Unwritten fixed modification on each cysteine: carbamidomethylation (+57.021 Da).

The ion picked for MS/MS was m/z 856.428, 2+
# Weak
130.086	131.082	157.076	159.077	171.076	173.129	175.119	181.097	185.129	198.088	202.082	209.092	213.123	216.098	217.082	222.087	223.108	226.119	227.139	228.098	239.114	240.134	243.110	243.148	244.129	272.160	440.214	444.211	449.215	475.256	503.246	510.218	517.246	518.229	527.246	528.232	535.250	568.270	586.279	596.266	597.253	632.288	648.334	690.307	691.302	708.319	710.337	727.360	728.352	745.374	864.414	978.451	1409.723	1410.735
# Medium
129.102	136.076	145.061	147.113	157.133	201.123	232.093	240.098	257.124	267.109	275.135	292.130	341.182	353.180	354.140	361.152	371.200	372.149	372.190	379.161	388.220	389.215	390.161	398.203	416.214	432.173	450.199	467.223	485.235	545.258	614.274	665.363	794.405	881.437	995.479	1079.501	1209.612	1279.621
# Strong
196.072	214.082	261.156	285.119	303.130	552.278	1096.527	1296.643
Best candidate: GSSAISITNSEIYQNK (confident)
Mods: none | Formula: C72H118N20O28 | Calculated mass: 1710.8424 Da | Share of listed intensity explained: 69% | Bond coverage: 14 of 15 | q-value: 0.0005 | Precursor neutral mass: 1710.841 Da | Order not fixed by the main ion series: G1-S2
Matched peaks: y1 (147.113), y2 (261.156), y3 (389.215), y4 (552.278), y5 (665.363), y6 (794.405), y7 (881.437), y8 (995.479), y9 (1096.527), y10 (1209.612), y11 (1296.643), y12 (1409.723), b2 (145.061), b3 (232.093), b4 (303.130), b5 (416.214), b6 (503.246), y1-H2O (129.102), y1-NH3 (130.086), y2-NH3 (244.129), y3-NH3 (372.190), y4-NH3 (535.250), y5-NH3 (648.334), y7-NH3 (864.414), y8-NH3 (978.451), y9-NH3 (1079.501), y11-NH3 (1279.621), b3-H2O (214.082), b4-H2O (285.119), b5-H2O (398.203), b6-H2O (485.235), a4 (275.135), a5 (388.220), int. SA-CO (131.082), int. AI-CO (157.133), int. SA (159.077), int. IS-CO (173.129), int. AI (185.129), int. TN-H2O (198.088), int. IS (201.123), int. NS (202.082), int. TN (216.098), int. SE (217.082), int. QN (243.110), int. SAI (272.160), int. YQ (292.130), int. TNSE (432.173), int. NSEI (444.211), immonium Y (136.076), y12 M+1 (1410.735)

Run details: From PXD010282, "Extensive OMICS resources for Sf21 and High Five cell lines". Organisms in this study: Spodoptera frugiperda and Trichoplusia ni. Recorded for this sample: strain: Sf21; material: cells; extract: tryptic peptides, high pH reversed-phase prefractionated; method: MaxQuant Andromeda peak list, HCD FTMS. The proteins underwent trypsin digestion. Processing: isotope clusters collapsed and converted to charge 1; other peaks left as measured.